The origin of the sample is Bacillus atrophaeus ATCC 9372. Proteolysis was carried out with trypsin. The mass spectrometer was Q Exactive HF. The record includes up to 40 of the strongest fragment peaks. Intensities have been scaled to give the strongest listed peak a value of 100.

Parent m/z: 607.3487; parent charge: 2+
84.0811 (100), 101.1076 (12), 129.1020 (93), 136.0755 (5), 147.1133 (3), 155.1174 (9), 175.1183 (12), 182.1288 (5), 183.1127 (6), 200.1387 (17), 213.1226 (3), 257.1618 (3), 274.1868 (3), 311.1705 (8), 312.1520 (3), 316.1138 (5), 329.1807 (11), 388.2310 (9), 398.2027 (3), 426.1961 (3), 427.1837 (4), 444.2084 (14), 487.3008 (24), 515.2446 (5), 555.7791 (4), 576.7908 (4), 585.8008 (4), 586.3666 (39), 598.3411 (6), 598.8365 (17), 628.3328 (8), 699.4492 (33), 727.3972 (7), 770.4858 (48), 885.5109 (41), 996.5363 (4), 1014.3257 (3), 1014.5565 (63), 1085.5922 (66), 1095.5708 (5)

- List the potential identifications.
  KAEDALVVNVR
Confidence: 99%

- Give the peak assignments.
  175.1183 y1, 274.1868 y2, 388.2310 y3, 487.3008 y4, 586.3666 y5, 699.4492 y6, 770.4858 y7, 885.5109 y8, 1014.5565 y9, 1085.5922 y10, 200.1387 b2, 329.1807 b3, 444.2084 b4, 515.2446 b5, 628.3328 b6, 727.3972 b7, 257.1618 y2-NH3, 996.5363 y9-H2O, 182.1288 b2-H2O, 183.1127 b2-NH3, 311.1705 b3-H2O, 312.1520 b3-NH3, 426.1961 b4-H2O, 427.1837 b4-NH3, 101.1076 a1, 598.3411 prec-H2O^2, 598.8365 prec-NH3^2, 316.1138 internal-AED, 84.0811 Imm-K-NH3